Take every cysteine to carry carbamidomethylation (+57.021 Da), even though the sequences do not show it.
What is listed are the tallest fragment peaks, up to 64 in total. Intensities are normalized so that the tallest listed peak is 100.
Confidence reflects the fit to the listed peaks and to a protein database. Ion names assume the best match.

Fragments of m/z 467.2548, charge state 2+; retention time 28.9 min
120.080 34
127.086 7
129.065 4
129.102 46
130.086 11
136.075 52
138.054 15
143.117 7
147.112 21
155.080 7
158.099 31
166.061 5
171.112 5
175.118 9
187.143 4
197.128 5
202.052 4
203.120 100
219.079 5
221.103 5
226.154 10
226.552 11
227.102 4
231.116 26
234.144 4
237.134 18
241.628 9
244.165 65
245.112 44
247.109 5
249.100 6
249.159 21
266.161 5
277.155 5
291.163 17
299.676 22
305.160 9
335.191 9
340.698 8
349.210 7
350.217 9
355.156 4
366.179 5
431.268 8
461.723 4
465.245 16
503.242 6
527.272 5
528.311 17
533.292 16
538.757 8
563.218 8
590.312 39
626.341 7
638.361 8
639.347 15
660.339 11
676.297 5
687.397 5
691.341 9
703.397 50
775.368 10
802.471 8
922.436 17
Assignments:
m/z 147.112: y_1+
m/z 234.144: y_2+
m/z 335.191: y_3+
m/z 533.292: y_5+
m/z 590.312: y_6+
m/z 703.397: y_7+
m/z 802.471: y_8+
m/z 231.116: b_2+
m/z 129.102: y_1-H2O+
m/z 130.086: y_1-NH3+
m/z 203.120: a_2+
Candidate: MVIGPTTSK - highly likely
Formula: C40H72N10O13S
Monoisotopic mass: 932.5001 Da
Cleavages seen: 7 of 8
Organism: Fervidobacterium pennivorans
Observed mass: 932.495 Da

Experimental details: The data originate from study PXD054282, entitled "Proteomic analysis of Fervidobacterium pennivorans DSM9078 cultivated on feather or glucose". Sample from Fervidobacterium pennivorans DSM 9078. The peptides result from digestion with trypsin. Acquisition instrument: Orbitrap Exploris 480.